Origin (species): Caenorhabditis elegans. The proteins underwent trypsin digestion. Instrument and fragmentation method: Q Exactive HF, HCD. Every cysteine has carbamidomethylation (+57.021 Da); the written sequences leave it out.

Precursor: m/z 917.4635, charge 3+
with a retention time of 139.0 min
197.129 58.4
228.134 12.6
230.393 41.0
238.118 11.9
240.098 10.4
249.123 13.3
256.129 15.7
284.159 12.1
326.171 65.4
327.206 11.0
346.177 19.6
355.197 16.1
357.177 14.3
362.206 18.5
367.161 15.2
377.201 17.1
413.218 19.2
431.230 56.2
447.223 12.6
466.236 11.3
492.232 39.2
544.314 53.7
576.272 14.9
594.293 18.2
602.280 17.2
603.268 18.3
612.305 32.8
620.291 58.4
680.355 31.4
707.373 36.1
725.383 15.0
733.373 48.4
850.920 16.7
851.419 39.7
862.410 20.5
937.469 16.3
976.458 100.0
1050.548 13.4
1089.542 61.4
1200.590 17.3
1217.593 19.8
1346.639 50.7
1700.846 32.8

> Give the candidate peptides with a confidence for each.
YSITFLPVEPSAVEQLNEIQDTEK
Estimated confidence: very strong

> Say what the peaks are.
197.13 is internal PV | 228.13 is internal LN | 238.12 is internal PSA-H2O | 249.12 is internal TF | 256.13 is internal PSA | 326.17 is internal PVE | 346.18 is b3-H2O+ | 355.20 is internal PSAV | 357.18 is internal VEQ | 362.21 is internal ITF | 377.20 is y3+ | 447.22 is b4-H2O+ | 492.23 is y4+ | 594.29 is b5-H2O+ | 602.28 is y5-H2O+ | 603.27 is y5-NH3+ | 612.31 is b5+ | 620.29 is y5+ | 707.37 is b6-H2O+ | 725.38 is b6+ | 733.37 is y6+ | 850.92 is y15++ | 862.41 is y7+ | 976.46 is y8+ | 1050.55 is b9+ | 1089.54 is y9+ | 1200.59 is y10-NH3+ | 1217.59 is y10+ | 1346.64 is y11+ | 1700.85 is y15+

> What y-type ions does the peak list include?
y3, y4, y5, y6, y7, y8, y9, y10, y11 and y15.